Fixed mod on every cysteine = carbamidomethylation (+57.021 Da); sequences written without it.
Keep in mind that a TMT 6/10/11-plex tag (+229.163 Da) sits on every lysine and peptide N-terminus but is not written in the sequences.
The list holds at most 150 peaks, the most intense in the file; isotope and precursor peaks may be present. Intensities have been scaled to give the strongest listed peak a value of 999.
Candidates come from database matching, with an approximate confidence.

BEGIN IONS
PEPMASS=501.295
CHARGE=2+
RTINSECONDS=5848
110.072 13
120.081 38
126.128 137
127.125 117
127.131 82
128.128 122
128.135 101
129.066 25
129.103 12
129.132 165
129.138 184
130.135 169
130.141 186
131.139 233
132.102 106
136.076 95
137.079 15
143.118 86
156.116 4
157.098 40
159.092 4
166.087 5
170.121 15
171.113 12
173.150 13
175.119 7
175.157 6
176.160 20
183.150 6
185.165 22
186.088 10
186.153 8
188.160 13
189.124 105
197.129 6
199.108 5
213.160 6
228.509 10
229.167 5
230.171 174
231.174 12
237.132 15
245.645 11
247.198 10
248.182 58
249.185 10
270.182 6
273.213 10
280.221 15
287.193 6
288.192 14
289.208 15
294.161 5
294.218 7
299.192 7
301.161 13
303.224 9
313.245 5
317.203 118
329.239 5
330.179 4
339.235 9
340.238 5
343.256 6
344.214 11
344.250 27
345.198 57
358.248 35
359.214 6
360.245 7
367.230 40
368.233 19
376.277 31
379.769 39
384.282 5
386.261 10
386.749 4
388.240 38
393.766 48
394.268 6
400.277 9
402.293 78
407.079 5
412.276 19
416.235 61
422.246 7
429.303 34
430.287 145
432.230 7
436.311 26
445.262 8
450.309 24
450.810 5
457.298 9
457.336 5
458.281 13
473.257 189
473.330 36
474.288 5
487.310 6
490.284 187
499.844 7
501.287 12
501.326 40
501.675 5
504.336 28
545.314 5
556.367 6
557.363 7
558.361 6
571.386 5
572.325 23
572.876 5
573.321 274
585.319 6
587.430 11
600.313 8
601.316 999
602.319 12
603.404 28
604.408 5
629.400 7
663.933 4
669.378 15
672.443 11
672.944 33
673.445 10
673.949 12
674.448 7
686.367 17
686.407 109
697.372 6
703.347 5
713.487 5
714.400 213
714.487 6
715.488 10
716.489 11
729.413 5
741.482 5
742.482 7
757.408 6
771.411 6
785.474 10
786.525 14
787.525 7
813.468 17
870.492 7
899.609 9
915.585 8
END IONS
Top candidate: DAGQIVGL (very high)
Formula: C41[13C]4H77N10[15N]O14
Matched intensity: 68%
Backbone bonds with an ion: 7 of 7
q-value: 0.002
Source protein: Import motor subunit, mitochondrial (SSC1, P0CS90)
Species: Saccharomyces cerevisiae
Precursor neutral mass: 1000.575 Da
Assignments: tag reporter (126.128), tag reporter (127.125), tag reporter (127.131), tag reporter (128.128), tag reporter (128.135), internal AG (129.066), internal VG-CO (129.103), tag reporter (129.132), tag reporter (129.138), tag reporter (130.135), tag reporter (130.141), tag reporter (131.139), y1 (132.102), internal VG (157.098), y2-H2O (171.113), internal IV-CO (185.165), internal GQ (186.088), y2 (189.124), internal IV (213.160), intact tag (230.171), intact tag iso1 (231.174), y3-H2O (270.182), y3 (288.192), a1 (317.203), b1 (345.198), a2 (388.240), b2 (416.235), a3 (445.262), b3 (473.257), a4 (573.321), b4 (601.316), b4 iso1 (602.319), a5 (686.407), b5-NH3 (697.372), b5 (714.400), a6 (785.474), b6 (813.468), b7 (870.492)

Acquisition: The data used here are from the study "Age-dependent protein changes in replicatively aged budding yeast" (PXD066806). The sample analysed here came from Saccharomyces cerevisiae. Cleaved with trypsin. Instrument: Q Exactive.